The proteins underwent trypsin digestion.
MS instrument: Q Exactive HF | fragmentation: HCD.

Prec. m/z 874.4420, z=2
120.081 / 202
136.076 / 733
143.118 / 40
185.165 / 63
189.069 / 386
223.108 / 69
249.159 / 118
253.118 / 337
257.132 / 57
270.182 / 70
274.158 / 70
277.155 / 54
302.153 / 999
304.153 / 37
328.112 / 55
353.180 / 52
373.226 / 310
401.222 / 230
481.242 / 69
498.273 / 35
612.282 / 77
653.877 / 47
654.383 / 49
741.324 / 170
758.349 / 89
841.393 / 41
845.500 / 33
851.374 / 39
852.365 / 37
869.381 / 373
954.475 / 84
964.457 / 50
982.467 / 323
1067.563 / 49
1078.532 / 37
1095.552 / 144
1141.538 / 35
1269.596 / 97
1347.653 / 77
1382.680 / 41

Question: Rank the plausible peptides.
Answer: {"MGLVPPGTQMEQLLYA": 0.99}

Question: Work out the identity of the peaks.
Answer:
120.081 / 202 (unassigned)
136.076 / 733 (immonium Y)
143.118 / 40 (unassigned)
185.165 / 63 (unassigned)
189.069 / 386 (b2)
223.108 / 69 (unassigned)
249.159 / 118 (int. LY-CO)
253.118 / 337 (y2)
257.132 / 57 (unassigned)
270.182 / 70 (int. GLV)
274.158 / 70 (a3)
277.155 / 54 (int. LY)
302.153 / 999 (b3)
304.153 / 37 (unassigned)
328.112 / 55 (unassigned)
353.180 / 52 (int. PPGT)
373.226 / 310 (a4)
401.222 / 230 (b4)
481.242 / 69 (int. PPGTQ)
498.273 / 35 (b5)
612.282 / 77 (int. PPGTQM)
653.877 / 47 (unassigned)
654.383 / 49 (unassigned)
741.324 / 170 (unassigned)
758.349 / 89 (unassigned)
841.393 / 41 (unassigned)
845.500 / 33 (unassigned)
851.374 / 39 (unassigned)
852.365 / 37 (unassigned)
869.381 / 373 (unassigned)
954.475 / 84 (unassigned)
964.457 / 50 (unassigned)
982.467 / 323 (unassigned)
1067.563 / 49 (unassigned)
1078.532 / 37 (y9-H2O)
1095.552 / 144 (unassigned)
1141.538 / 35 (b11)
1269.596 / 97 (b12)
1347.653 / 77 (y12)
1382.680 / 41 (b13)

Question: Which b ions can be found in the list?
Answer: b2, b3, b4, b5, b11, b12 and b13.